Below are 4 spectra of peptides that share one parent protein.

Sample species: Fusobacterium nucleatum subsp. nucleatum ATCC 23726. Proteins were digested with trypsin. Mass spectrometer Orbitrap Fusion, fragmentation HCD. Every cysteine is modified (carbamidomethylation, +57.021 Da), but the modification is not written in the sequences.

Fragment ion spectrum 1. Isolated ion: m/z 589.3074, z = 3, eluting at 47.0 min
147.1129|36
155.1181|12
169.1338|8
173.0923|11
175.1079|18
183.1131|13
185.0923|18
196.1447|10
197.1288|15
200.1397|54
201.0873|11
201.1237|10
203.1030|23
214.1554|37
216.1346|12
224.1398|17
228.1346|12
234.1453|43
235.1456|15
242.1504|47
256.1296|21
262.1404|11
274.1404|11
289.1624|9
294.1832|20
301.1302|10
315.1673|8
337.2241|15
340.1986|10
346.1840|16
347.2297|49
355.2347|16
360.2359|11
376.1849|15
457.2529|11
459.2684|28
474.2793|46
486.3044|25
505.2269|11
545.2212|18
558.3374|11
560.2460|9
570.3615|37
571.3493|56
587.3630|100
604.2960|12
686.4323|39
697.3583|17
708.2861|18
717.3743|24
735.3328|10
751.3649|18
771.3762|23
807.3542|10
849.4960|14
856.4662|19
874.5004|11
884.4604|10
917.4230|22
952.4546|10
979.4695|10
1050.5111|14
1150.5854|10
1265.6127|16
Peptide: TTAVKDGDEYVLNGRK
Posterior probability: 99%
Ion assignments: 147.1129 = y(1) | 175.1079 = a(2) | 185.0923 = b(2)-H2O | 203.1030 = b(2) | 242.1504 = b(5)-H2O++ | 256.1296 = b(3)-H2O | 274.1404 = b(3) | 294.1832 = y(5)++ | 360.2359 = y(3) | 457.2529 = y(4)-NH3 | 474.2793 = y(4) | 587.3630 = y(5) | 686.4323 = y(6) | 697.3583 = y(12)++ | 849.4960 = y(7) | 917.4230 = b(9) | 1150.5854 = y(10) | 1265.6127 = y(11)
Another precursor seems to contribute: KADIFVENDK [z=2] - 200.1397 = b(2) | 262.1404 = y(2) | 315.1673 = b(3) | 376.1849 = y(3) | 505.2269 = y(4) | 604.2960 = y(5) | 751.3649 = y(6) | 979.4695 = y(8) | 1050.5111 = y(9)

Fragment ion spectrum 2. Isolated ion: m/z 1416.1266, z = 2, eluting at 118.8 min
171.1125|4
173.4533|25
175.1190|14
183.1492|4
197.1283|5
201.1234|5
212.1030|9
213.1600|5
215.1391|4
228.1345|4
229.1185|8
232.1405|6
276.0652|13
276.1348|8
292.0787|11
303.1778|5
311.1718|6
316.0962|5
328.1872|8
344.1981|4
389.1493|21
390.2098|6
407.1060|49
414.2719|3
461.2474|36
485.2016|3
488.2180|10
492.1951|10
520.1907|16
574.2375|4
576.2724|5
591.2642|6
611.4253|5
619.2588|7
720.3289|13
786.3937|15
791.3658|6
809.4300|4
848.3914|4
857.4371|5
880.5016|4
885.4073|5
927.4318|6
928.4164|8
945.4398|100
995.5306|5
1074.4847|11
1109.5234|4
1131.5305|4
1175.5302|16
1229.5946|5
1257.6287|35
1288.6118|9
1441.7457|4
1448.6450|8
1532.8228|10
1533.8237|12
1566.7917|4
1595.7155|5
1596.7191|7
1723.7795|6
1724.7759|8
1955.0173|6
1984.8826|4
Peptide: MCDLVLDGGFGAFCLTEPGAGSDASAGR
Posterior probability: 99%
Ion assignments: 175.1190 = y(1) | 197.1283 = internal LT-H2O | 201.1234 = internal DL-CO | 213.1600 = internal LV | 215.1391 = internal LT | 229.1185 = internal DL | 232.1405 = y(2) | 276.0652 = internal CD | 276.1348 = internal FGA | 292.0787 = b(2) | 303.1778 = y(3) | 328.1872 = internal DLV | 389.1493 = internal CDL | 390.2098 = y(4) | 407.1060 = b(3) | 461.2474 = y(5) | 485.2016 = internal PGAGSD | 488.2180 = internal CDLV | 492.1951 = a(4) | 520.1907 = b(4) | 576.2724 = y(6) | 591.2642 = a(5) | 619.2588 = b(5) | 720.3289 = y(8) | 791.3658 = y(9) | 848.3914 = y(10) | 927.4318 = y(11)-H2O | 928.4164 = y(11)-NH3 | 945.4398 = y(11) | 1074.4847 = y(12) | 1175.5302 = y(13) | 1288.6118 = y(14) | 1448.6450 = y(15) | 1595.7155 = y(16) | 1596.7191 = y(16) 13C | 1723.7795 = y(18) | 1724.7759 = y(18) 13C | 1984.8826 = y(21)

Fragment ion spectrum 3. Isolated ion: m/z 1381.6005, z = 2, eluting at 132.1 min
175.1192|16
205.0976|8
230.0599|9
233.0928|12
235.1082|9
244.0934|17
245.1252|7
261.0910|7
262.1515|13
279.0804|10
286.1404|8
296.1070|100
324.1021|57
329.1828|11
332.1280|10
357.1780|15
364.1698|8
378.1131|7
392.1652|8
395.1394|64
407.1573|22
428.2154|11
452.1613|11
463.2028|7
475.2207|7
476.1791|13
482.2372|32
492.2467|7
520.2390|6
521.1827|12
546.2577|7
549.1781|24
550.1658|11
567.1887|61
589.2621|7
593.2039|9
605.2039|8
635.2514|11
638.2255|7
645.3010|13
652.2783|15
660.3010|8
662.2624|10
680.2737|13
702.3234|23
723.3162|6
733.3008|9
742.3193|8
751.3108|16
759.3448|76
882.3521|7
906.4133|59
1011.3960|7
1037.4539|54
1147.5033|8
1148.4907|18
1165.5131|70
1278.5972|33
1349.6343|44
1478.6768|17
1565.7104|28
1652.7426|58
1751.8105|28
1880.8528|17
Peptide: CYAGDIAMEVSSEAIQMFGGYGYSR
Posterior probability: 99%
Ion assignments: 175.1192 = y(1) | 205.0976 = internal FG | 235.1082 = internal YA | 244.0934 = internal AGD | 245.1252 = y(2)-NH3 | 261.0910 = internal ME | 262.1515 = y(2) | 286.1404 = internal GDI | 296.1070 = a(2) | 324.1021 = b(2) | 332.1280 = internal AME | 357.1780 = internal AGDI | 395.1394 = b(3) | 407.1573 = internal YAGD | 452.1613 = b(4) | 482.2372 = y(4) | 549.1781 = b(5)-H2O | 567.1887 = b(5) | 645.3010 = y(5) | 652.2783 = a(6) | 662.2624 = b(6)-H2O | 680.2737 = b(6) | 702.3234 = y(6) | 723.3162 = a(7) | 733.3008 = b(7)-H2O | 742.3193 = y(7)-NH3 | 751.3108 = b(7) | 759.3448 = y(7) | 882.3521 = b(8) | 906.4133 = y(8) | 1011.3960 = b(9) | 1037.4539 = y(9) | 1147.5033 = y(10)-H2O | 1148.4907 = y(10)-NH3 | 1165.5131 = y(10) | 1278.5972 = y(11) | 1349.6343 = y(12) | 1478.6768 = y(13) | 1565.7104 = y(14) | 1652.7426 = y(15) | 1751.8105 = y(16) | 1880.8528 = y(17)

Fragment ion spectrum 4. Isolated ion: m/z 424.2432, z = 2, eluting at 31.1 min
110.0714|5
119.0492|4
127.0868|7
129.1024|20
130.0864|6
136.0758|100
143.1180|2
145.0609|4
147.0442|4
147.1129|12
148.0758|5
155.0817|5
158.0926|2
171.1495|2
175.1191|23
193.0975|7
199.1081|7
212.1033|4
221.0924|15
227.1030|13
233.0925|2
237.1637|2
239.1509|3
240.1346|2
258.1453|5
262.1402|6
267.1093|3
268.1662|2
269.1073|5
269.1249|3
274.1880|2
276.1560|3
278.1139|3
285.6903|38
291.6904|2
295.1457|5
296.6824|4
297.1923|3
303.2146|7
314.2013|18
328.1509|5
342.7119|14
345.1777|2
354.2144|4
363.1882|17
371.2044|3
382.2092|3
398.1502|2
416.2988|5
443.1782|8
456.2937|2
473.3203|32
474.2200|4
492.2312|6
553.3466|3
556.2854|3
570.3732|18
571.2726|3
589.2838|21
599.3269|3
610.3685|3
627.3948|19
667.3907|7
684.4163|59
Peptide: YGGPGLKR
Posterior probability: 99%
Ion assignments: 127.0868 = internal GP-CO | 136.0758 = immonium Y | 155.0817 = internal GP | 158.0926 = y(1)-NH3 | 175.1191 = y(1) | 193.0975 = a(2) | 212.1033 = internal GGP | 221.0924 = b(2) | 237.1637 = y(4)++ | 268.1662 = internal PGL | 269.1249 = internal GGPG | 278.1139 = b(3) | 285.6903 = y(5)++ | 303.2146 = y(2) | 314.2013 = y(6)++ | 342.7119 = y(7)++ | 416.2988 = y(3) | 456.2937 = y(4)-NH3 | 473.3203 = y(4) | 553.3466 = y(5)-NH3 | 570.3732 = y(5) | 610.3685 = y(6)-NH3 | 627.3948 = y(6) | 667.3907 = y(7)-NH3 | 684.4163 = y(7)

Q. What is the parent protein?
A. Acyl-CoA dehydrogenase, C-terminal domain protein (acdA, D5REL3).

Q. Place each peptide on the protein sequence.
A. YGGPGLKR (59-66), MCDLVLDGGFGAFCLTEPGAGSDASAGR (109-136), TTAVKDGDEYVLNGRK (137-152), CYAGDIAMEVSSEAIQMFGGYGYSR (319-343).

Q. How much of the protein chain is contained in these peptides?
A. The coverage comes to 77 of 378 residues, or 20%.